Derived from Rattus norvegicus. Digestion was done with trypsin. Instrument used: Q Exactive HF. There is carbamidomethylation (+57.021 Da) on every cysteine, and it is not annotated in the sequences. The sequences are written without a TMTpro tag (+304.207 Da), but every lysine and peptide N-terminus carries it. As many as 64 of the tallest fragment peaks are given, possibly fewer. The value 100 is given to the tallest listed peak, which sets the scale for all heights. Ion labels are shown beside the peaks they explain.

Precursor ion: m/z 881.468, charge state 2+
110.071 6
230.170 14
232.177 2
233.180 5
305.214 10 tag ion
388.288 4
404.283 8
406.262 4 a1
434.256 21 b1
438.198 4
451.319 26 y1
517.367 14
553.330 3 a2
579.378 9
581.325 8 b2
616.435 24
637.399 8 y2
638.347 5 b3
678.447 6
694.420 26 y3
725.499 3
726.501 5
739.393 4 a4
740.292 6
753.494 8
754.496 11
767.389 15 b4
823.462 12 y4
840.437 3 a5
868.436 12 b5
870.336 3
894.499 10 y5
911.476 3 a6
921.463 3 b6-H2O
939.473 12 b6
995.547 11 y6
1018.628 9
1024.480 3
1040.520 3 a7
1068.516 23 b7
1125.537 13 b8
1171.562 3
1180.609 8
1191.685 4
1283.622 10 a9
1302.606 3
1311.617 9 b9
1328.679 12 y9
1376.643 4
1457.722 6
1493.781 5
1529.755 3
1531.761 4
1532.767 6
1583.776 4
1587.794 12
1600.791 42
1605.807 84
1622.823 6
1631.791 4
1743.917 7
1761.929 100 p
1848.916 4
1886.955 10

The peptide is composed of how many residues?
Residues: 10.

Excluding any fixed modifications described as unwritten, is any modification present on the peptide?
No, none to report.

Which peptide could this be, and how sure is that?
EFGETAEGWK 99%

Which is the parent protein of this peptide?
Nucleobindin-1 (Nucb1, Q63083), residues 324 to 333.